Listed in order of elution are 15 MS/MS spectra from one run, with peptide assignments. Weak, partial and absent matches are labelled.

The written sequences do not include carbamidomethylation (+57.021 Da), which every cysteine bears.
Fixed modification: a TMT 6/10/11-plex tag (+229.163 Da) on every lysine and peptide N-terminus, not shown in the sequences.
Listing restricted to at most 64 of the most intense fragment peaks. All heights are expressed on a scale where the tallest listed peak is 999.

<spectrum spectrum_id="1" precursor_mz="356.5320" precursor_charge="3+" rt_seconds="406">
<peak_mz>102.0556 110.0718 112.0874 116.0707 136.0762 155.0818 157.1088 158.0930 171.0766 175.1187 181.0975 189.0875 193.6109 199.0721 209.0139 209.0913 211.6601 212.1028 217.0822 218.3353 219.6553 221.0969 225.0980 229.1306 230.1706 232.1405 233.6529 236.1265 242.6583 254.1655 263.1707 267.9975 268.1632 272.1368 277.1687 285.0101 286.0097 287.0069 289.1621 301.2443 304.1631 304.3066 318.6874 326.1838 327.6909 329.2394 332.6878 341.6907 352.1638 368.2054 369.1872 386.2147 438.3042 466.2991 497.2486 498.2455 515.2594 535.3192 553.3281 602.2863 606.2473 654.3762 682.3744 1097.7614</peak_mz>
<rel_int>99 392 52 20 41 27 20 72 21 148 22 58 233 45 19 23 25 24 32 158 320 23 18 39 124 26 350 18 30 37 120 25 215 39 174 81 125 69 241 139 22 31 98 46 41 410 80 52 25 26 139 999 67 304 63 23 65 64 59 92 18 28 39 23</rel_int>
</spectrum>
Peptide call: VHSEPGGR, 0.99
Peak annotations: 102.0556 imm E, 110.0718 imm H, 112.0874 imm R-NH3, 155.0818 internal PG, 157.1088 y1-H2O, 158.0930 y1-NH3, 175.1187 y1, 189.0875 internal SE-CO, 193.6109 y4²⁺, 199.0721 internal SE-H2O, 212.1028 internal PGG, 217.0822 internal SE, 225.0980 internal HS, 230.1706 tag ion, 232.1405 y2, 233.6529 b2²⁺, 268.1632 b3-H2O²⁺, 272.1368 y3-NH3, 277.1687 b3²⁺, 289.1621 y3, 301.2443 a1, 329.2394 b1, 332.6878 b4-H2O²⁺, 341.6907 b4²⁺, 368.2054 y4-H2O, 369.1872 y4-NH3, 386.2147 y4, 438.3042 a2, 466.2991 b2, 497.2486 y5-H2O, 515.2594 y5, 535.3192 b3-H2O, 553.3281 b3, 602.2863 y6, 654.3762 a4, 682.3744 b4

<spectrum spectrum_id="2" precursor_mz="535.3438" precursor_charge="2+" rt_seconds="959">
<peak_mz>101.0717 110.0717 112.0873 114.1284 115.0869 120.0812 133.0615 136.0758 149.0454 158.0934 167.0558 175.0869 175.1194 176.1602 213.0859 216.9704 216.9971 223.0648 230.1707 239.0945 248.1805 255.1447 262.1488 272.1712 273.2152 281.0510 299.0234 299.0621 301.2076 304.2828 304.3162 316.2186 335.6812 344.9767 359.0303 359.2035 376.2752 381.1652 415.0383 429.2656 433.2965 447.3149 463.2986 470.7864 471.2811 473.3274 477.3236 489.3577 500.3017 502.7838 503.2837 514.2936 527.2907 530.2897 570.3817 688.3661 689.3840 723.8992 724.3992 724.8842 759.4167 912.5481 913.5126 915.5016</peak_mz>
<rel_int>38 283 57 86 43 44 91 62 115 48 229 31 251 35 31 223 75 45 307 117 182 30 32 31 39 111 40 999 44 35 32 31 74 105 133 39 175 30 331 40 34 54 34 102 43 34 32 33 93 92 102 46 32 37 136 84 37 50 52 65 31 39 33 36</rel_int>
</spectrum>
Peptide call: AAGAPPK, 0.90
Peak annotations: 230.1707 tag ion, 273.2152 a1, 301.2076 b1, 376.2752 y1, 429.2656 b3, 473.3274 y2, 500.3017 b4, 570.3817 y3

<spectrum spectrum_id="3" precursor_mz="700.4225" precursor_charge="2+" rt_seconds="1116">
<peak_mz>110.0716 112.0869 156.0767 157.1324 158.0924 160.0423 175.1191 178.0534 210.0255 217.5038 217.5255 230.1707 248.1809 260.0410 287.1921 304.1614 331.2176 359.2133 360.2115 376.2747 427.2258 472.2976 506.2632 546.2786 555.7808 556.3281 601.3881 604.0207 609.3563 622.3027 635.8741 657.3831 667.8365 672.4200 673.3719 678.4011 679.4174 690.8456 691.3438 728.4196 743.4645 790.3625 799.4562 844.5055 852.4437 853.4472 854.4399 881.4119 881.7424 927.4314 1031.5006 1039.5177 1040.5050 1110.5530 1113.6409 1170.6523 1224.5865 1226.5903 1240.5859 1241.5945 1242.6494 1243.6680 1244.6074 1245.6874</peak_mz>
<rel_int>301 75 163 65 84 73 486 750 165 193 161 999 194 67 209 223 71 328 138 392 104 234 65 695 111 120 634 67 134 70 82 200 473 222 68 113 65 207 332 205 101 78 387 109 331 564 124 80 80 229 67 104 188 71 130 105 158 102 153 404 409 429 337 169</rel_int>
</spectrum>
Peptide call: GPTATAAPQK, 0.99
Peak annotations: 230.1707 tag ion, 287.1921 b1, 376.2747 y1, 556.3281 b4, 601.3881 y3, 657.3831 b5, 672.4200 y4, 728.4196 b6, 743.4645 y5, 799.4562 b7, 844.5055 y6, 1113.6409 y9

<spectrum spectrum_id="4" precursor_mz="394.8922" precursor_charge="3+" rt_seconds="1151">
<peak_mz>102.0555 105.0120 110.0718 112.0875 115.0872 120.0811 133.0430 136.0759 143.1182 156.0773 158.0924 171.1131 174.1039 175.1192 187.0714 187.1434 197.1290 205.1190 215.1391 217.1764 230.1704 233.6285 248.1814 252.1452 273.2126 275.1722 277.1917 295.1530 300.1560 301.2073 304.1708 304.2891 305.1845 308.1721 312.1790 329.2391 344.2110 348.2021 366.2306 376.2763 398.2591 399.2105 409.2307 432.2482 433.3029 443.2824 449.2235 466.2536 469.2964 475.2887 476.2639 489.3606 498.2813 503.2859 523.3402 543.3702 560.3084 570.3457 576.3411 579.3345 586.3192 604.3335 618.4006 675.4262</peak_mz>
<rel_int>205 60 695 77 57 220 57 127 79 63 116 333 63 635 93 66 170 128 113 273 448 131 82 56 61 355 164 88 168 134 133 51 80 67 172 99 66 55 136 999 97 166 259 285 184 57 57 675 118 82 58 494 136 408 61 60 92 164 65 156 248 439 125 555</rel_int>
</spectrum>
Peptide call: AMATLGPHR, 0.99
Peak annotations: 110.0718 imm H, 112.0875 imm R-NH3, 158.0924 y1-NH3, 175.1192 y1, 205.1190 y3²⁺, 230.1704 tag ion, 233.6285 y4²⁺, 273.2126 a1, 295.1530 y2-NH3, 301.2073 b1, 312.1790 y2, 409.2307 y3, 432.2482 b2, 449.2235 y4-NH3, 466.2536 y4, 475.2887 a3, 503.2859 b3, 576.3411 a4, 579.3345 y5, 586.3192 b4-H2O, 604.3335 b4

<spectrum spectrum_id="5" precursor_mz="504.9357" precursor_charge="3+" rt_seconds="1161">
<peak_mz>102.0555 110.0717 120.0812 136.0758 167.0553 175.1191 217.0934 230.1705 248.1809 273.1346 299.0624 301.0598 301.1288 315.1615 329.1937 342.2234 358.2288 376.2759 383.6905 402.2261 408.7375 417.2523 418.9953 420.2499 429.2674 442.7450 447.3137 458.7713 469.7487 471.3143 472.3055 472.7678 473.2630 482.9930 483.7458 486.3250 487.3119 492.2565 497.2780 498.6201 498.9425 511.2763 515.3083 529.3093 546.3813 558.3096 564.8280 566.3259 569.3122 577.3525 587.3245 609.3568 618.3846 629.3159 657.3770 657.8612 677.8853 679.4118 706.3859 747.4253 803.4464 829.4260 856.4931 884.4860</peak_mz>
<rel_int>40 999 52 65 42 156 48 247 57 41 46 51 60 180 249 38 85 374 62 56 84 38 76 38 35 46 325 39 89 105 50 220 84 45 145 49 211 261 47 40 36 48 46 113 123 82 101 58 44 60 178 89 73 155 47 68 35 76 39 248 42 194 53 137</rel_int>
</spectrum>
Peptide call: QIFEHHYPGR, 0.99
Peak annotations: 102.0555 imm E, 110.0717 imm H, 120.0812 imm F, 136.0758 imm Y, 175.1191 y1, 230.1705 tag ion, 273.1346 internal HY-CO, 301.1288 internal HY, 315.1615 y5²⁺, 329.1937 y3, 358.2288 b1, 383.6905 y6²⁺, 442.7450 b5²⁺, 471.3143 b2, 492.2565 y4, 511.2763 b6²⁺, 618.3846 b3, 629.3159 y5, 747.4253 b4, 856.4931 a5, 884.4860 b5

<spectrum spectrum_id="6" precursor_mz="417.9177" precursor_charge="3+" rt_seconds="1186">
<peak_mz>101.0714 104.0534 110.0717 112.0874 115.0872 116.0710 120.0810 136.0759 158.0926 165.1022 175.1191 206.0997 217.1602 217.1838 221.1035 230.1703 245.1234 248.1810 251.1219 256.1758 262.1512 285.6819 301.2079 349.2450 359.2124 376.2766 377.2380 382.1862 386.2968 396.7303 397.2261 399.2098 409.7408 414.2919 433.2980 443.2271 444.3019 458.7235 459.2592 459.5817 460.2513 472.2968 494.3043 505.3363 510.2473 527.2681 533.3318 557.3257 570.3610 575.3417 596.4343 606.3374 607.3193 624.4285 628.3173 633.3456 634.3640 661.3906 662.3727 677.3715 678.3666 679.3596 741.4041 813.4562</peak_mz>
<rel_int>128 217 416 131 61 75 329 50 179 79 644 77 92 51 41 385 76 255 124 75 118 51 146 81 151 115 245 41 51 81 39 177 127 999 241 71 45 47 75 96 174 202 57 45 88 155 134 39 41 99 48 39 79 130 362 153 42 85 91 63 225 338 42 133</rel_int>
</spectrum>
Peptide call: ALPITQHSR, 0.99
Peak annotations: 101.0714 imm Q, 110.0717 imm H, 112.0874 imm R-NH3, 158.0926 y1-NH3, 175.1191 y1, 230.1703 tag ion, 245.1234 y2-NH3, 262.1512 y2, 301.2079 b1, 382.1862 y3-NH3, 386.2968 a2, 399.2098 y3, 414.2919 b2, 510.2473 y4-NH3, 527.2681 y4, 596.4343 a4, 624.4285 b4, 628.3173 y5, 741.4041 y6

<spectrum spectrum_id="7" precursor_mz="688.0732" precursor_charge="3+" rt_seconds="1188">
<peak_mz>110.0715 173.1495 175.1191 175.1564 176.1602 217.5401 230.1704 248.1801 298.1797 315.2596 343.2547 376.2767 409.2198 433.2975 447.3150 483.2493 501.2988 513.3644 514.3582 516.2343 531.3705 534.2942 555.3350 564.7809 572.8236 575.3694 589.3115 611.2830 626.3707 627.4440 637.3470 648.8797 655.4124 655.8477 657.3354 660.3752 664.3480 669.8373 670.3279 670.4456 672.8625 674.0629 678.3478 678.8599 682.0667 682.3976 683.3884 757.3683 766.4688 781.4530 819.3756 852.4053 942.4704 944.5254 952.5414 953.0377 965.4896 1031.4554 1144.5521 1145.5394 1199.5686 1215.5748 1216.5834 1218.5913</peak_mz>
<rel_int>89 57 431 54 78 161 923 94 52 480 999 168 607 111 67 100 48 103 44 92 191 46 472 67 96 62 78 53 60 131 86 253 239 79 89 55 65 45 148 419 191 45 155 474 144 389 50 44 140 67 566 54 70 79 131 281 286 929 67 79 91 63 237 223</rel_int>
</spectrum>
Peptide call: RDSHKVDNYLK, 0.90
Peak annotations: 110.0715 imm H, 230.1704 tag ion, 376.2767 y1, 501.2988 b2, 648.8797 b7²⁺, 682.0667 prec-H2O³⁺, 682.3976 prec-NH3³⁺, 766.4688 y4, 781.4530 y9²⁺
Probable second peptide in the scan: LPDAHSDYAR (2+), giving 175.1191 y1, 409.2198 y3, 555.3350 b3, 611.2830 y5, 626.3707 b4, 819.3756 y7, 965.4896 b7, 1031.4554 y9

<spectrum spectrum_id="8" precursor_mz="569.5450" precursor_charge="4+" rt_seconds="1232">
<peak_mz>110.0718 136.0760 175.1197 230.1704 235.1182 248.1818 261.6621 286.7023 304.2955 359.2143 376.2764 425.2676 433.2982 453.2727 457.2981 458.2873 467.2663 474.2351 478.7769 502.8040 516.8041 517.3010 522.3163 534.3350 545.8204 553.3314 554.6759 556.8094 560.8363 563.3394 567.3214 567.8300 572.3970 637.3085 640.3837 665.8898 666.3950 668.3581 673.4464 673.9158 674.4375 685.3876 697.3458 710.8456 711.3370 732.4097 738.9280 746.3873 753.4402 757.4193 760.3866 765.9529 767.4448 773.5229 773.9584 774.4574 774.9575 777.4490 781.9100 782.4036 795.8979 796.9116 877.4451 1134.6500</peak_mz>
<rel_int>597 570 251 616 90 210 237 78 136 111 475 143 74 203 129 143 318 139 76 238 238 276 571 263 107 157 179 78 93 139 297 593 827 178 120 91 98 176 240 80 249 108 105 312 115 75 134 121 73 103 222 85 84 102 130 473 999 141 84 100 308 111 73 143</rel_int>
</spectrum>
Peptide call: HEEHERPEFVAYPHLR, 0.90
Peak annotations: 110.0718 imm H, 136.0760 imm Y, 175.1197 y1, 230.1704 tag ion, 261.6621 y4²⁺, 425.2676 y3, 474.2351 b9³⁺, 522.3163 y4, 637.3085 b8²⁺, 668.3581 y5-NH3, 685.3876 y5, 710.8456 b9²⁺, 760.3866 b10²⁺, 795.8979 b11²⁺, 877.4451 b12²⁺

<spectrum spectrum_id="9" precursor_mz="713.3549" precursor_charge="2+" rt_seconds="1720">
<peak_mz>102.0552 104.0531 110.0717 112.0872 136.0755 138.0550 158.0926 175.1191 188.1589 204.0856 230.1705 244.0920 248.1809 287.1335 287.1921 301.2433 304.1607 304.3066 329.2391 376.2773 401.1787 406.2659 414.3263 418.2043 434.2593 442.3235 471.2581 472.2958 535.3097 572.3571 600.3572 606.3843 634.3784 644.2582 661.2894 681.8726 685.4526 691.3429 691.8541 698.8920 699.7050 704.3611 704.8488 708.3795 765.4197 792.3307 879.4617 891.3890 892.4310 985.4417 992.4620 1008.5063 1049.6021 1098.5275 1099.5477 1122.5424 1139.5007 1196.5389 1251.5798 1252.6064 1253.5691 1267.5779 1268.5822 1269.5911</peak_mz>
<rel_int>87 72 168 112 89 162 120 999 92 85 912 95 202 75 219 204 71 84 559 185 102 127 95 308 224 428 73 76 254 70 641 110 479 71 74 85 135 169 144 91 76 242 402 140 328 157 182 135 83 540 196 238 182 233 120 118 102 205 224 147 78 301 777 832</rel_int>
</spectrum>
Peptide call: GFTVMNENER, 0.99
Peak annotations: 102.0552 imm E, 104.0531 imm M, 112.0872 imm R-NH3, 158.0926 y1-NH3, 175.1191 y1, 230.1705 tag ion, 287.1335 y2-NH3, 287.1921 b1, 304.1607 y2, 401.1787 y3-NH3, 406.2659 a2, 418.2043 y3, 434.2593 b2, 535.3097 b3, 606.3843 a4, 634.3784 b4, 644.2582 y5-NH3, 661.2894 y5, 704.3611 prec-H2O²⁺, 704.8488 prec-NH3²⁺, 765.4197 b5, 792.3307 y6, 879.4617 b6, 891.3890 y7, 992.4620 y8, 1008.5063 b7, 1122.5424 b8, 1139.5007 y9, 1251.5798 b9

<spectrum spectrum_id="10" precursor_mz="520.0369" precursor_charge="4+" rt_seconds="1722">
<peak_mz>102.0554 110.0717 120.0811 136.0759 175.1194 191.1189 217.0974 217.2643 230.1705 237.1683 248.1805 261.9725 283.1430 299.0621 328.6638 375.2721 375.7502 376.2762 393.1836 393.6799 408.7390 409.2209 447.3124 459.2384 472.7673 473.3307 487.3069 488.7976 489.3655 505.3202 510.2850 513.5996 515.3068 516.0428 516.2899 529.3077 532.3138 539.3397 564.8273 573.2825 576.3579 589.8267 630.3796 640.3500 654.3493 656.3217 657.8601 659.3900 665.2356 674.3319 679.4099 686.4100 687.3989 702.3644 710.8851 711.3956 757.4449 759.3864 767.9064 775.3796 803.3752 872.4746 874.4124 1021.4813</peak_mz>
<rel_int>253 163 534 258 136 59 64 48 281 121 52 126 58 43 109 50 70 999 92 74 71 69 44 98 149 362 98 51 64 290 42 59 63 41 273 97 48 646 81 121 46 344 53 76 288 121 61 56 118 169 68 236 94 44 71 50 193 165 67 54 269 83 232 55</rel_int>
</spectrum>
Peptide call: GQESAGIVTSDGSSVPK, 0.90
Peak annotations: 102.0554 imm E, 230.1705 tag ion, 237.1683 y2²⁺, 376.2762 y1, 473.3307 y2, 702.3644 b5, 759.3864 b6, 872.4746 b7

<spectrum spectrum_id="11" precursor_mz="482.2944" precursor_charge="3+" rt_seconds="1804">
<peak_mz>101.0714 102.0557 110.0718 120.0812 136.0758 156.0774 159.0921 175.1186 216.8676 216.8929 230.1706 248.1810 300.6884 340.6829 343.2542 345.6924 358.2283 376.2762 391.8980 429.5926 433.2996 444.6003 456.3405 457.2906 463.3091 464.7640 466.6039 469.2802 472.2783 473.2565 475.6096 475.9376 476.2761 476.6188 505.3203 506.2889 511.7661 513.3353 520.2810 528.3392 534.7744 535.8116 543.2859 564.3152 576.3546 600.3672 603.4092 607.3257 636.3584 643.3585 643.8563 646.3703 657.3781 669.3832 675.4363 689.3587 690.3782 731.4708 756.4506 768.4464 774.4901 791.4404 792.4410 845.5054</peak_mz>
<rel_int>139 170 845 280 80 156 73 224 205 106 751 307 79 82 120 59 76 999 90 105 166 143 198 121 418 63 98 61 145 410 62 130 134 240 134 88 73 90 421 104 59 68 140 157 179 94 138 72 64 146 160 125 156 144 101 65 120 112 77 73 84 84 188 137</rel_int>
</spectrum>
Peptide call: LIFQNHSK, 0.99
Peak annotations: 101.0714 imm Q, 110.0718 imm H, 120.0812 imm F, 230.1706 tag ion, 300.6884 y3²⁺, 343.2542 b1, 376.2762 y1, 456.3405 b2, 463.3091 y2, 476.6188 prec-NH3³⁺, 600.3672 y3, 603.4092 b3, 731.4708 b4, 845.5054 b5

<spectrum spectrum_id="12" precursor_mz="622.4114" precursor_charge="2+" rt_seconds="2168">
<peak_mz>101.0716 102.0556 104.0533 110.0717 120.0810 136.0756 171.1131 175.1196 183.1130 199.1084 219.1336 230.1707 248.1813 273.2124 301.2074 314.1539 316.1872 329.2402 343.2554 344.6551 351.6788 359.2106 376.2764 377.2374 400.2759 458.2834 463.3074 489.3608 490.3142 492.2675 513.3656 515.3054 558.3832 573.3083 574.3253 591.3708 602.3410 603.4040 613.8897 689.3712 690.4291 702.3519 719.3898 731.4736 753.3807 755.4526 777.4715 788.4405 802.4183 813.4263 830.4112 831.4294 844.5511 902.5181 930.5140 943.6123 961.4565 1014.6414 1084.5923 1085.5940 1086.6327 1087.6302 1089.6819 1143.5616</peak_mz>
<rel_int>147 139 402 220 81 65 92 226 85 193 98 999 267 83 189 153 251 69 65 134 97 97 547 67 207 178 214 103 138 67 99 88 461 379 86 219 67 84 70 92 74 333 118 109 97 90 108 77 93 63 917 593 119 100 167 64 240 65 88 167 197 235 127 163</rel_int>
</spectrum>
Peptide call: AVLQNLK, 0.99
Peak annotations: 101.0716 imm Q, 230.1707 tag ion, 273.2124 a1, 301.2074 b1, 376.2764 y1, 400.2759 b2, 489.3608 y2, 513.3656 b3, 603.4040 y3, 613.8897 prec-NH3²⁺, 731.4736 y4, 755.4526 b5, 844.5511 y5, 943.6123 y6

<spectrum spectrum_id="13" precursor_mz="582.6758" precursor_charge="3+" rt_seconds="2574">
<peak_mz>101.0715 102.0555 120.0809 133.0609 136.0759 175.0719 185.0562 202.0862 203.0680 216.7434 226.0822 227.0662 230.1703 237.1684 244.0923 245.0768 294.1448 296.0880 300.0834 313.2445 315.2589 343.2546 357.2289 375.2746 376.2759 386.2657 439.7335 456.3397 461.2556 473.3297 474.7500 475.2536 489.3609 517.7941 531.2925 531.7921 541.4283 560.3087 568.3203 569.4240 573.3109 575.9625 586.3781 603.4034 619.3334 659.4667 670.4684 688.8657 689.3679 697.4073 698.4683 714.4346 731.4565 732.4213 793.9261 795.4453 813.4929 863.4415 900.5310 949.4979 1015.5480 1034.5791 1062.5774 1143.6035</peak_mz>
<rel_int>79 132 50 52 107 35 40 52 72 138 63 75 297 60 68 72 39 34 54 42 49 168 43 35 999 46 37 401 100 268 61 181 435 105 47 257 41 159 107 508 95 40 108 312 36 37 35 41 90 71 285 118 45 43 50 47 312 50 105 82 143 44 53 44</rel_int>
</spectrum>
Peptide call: ILIEDSDQNLK, 0.99
Peak annotations: 101.0715 imm Q, 102.0555 imm E, 175.0719 internal DS-CO, 185.0562 internal DS-H2O, 203.0680 internal DS, 227.0662 internal ED-H2O, 230.1703 tag ion, 244.0923 internal DQ, 245.0768 internal ED, 315.2589 a1, 343.2546 b1, 376.2759 y1, 456.3397 b2, 489.3609 y2, 541.4283 a3, 569.4240 b3, 586.3781 y3-NH3, 603.4034 y3, 670.4684 a4, 698.4683 b4, 714.4346 y4-NH3, 731.4565 y4, 813.4929 b5, 900.5310 b6, 1015.5480 b7, 1143.6035 b8

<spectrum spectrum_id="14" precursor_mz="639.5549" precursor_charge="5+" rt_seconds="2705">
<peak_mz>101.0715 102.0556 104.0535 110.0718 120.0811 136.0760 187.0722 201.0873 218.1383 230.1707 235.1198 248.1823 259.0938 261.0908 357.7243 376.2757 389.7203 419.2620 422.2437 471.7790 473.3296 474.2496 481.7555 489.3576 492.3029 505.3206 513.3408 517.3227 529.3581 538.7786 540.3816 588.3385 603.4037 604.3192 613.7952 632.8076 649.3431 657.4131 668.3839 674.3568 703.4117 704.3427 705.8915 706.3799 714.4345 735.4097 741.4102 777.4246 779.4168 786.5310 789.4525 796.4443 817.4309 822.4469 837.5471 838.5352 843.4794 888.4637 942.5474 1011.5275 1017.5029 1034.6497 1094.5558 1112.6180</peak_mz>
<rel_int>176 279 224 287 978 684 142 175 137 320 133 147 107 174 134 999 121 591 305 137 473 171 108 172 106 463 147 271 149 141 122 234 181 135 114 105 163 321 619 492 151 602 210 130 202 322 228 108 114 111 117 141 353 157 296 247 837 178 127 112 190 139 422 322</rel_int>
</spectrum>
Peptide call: AQIQQFHSQIAAQTSASVLAEELHK, 0.60
Peak annotations: 101.0715 imm Q, 102.0556 imm E, 110.0718 imm H, 120.0811 imm F, 230.1707 tag ion, 376.2757 y1, 513.3408 y2, 649.3431 b9²⁺, 705.8915 b10²⁺, 741.4102 b11²⁺
Probable second peptide in the scan: SQDSGIAEMEELPVPHNIK (4+), giving 603.4037 y3, 704.3427 b5, 817.4309 b6, 888.4637 b7, 1017.5029 b8

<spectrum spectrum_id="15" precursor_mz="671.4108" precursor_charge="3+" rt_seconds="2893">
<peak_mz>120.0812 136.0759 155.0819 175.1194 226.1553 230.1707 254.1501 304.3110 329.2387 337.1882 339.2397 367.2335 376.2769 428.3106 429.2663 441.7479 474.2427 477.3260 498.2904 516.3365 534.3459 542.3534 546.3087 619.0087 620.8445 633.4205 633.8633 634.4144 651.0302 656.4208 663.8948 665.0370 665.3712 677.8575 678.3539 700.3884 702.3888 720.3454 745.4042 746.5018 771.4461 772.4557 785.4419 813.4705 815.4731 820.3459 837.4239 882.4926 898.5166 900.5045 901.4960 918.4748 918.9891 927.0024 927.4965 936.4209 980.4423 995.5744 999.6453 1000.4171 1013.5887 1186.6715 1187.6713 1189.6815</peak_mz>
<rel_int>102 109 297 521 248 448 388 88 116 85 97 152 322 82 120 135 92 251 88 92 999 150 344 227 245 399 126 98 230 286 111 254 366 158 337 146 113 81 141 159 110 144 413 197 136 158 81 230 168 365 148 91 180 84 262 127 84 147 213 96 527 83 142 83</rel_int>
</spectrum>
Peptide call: SQTPGISLPGVLVGTK, 0.99
Peak annotations: 230.1707 tag ion, 254.1501 internal PGV, 367.2335 internal LPGV, 376.2769 y1, 477.3260 y2, 516.3365 y3-H2O, 534.3459 y3, 546.3087 b3, 633.4205 y4, 700.3884 b5, 746.5018 y5, 813.4705 b6, 882.4926 b7-H2O, 900.5045 b7, 995.5744 b8-H2O, 999.6453 y8, 1013.5887 b8

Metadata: Source species: Rattus norvegicus. The protease here was trypsin. MS instrument: Q Exactive HF | fragmentation: HCD.